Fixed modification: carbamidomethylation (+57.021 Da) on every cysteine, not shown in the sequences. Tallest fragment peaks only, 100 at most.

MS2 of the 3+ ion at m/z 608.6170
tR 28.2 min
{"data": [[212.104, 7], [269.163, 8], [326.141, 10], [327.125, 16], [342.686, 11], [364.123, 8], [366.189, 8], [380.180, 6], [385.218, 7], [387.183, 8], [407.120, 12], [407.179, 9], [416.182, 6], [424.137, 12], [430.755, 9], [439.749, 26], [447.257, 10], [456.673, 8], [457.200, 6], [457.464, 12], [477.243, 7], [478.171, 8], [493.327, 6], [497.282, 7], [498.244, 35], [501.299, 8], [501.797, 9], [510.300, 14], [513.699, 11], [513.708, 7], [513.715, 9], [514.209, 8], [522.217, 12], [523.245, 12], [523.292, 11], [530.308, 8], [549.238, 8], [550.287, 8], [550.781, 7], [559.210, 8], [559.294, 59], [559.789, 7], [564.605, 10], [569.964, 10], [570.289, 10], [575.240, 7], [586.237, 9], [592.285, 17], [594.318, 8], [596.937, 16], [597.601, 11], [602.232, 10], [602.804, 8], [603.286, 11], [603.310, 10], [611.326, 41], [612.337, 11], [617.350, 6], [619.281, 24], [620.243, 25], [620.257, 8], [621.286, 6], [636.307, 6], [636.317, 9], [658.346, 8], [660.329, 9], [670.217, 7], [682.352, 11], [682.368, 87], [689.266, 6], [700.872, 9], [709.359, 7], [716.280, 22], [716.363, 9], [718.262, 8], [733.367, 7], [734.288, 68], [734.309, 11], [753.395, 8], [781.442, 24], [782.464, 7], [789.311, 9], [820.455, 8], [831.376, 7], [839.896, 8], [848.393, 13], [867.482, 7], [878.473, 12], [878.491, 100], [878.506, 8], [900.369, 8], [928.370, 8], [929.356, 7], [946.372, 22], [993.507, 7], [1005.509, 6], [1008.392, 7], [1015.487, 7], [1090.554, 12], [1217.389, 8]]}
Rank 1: QQS[Phospho]PVNPDPVALDAHR
Assignment confidence: fairly high, 90%
Modifications: phosphorylation on S3
Precursor error: -3.9 ppm
Cleavages seen: 11 of 15
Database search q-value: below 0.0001
From protein: Protein CBFA2T1 (RUNX1T1, Q06455)
Location: 415-430
Protein's organism: Homo sapiens
Labelled peaks: internal NP (212.10), b3-H3PO4 (326.14), y3-NH3 (366.19), y8²⁺ (439.75), internal S[Phospho]PVN (478.17), y4 (498.24), y14³⁺ (523.25), b5-H2O (602.23), y11²⁺ (602.80), y11²⁺ M+1 (603.31), y5 (611.33), b5 (620.24), b6-H3PO4 (636.31), y6 (682.37), y13²⁺ (700.87), b6-H2O (716.28), b7-H3PO4 (733.37), b6 (734.29), y7 (781.44), y15-NH3²⁺ (839.90), y15²⁺ (848.39), y8 (878.49), b8-H2O (928.37), b8-NH3 (929.36), b8 (946.37), y9 (993.51), y10 (1090.55)

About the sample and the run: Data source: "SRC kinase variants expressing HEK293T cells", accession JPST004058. The biological source of the sample is Homo sapiens. Sample details: strain: HEK293T; material: cell lysate; extract: TiO2 phosphopeptide enrichment. The proteins underwent trypsin digestion.